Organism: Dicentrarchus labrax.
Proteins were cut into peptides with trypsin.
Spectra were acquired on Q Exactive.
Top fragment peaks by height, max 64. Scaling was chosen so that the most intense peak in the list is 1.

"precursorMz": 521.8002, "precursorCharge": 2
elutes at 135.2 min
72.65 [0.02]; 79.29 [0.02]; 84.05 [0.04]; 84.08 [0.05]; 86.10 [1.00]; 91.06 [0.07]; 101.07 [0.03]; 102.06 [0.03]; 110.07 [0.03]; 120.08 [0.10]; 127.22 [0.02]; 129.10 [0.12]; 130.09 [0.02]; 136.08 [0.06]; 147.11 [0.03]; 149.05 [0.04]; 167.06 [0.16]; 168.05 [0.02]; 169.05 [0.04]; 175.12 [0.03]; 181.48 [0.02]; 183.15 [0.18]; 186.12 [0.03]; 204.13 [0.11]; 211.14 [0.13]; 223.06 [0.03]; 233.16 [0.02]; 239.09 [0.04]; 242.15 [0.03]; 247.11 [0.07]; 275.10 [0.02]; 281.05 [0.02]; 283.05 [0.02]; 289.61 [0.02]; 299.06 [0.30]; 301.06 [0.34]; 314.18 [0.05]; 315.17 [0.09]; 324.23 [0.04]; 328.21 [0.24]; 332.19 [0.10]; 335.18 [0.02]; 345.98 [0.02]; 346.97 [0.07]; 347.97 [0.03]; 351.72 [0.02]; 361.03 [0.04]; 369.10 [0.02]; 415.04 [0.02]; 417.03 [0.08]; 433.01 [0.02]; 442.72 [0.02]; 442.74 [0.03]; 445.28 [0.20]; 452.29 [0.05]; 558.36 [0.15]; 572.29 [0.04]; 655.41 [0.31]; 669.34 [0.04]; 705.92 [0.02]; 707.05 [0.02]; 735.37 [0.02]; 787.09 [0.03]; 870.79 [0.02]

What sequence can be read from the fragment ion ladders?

The precursor ion (m/z 521.8002, charge 2+) has a neutral mass of 1041.586 Da.

The y series is read from the C-terminus and starts from water plus a proton (19.018):
y1 147.11: +128.09 = K
y2 204.13: +57.02 = G
y3 332.19: +128.06 = Q
y4 445.28: +113.09 = L/I
y5 558.36: +113.08 = L/I
y6 655.41: +97.05 = P
Gap from the last y ion to MH+: 387.18 = residues not identified by this step

So far the sequence reads [387.18 Da]PLLQGK, with masses in place of the unread parts. L stands for leucine or isoleucine, which have the same mass.

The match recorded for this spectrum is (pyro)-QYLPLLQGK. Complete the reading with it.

387.18 Da is (pyro)-QYL, whose residues add up to 387.179.
The peptide's calculated mass is 1041.586 Da.

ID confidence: 99%
Labelled peaks: y1 147.11, y2 204.13, y3 332.19, y4 445.28, y5 558.36, y6 655.41, y6 2+ 328.21, b2 275.10, y1-H2O 129.10, y1-NH3 130.09, y2-H2O 186.12, y3-H2O 314.18, y3-NH3 315.17, a1 84.05, a2 247.11, int. LP-CO 183.15, int. LP 211.14, int. LQ 242.15, int. LPL 324.23, int. PLLQ 452.29, Imm-K-NH3 84.08, Imm-L/I 86.10, Imm-Q 101.07, Imm-Y 136.08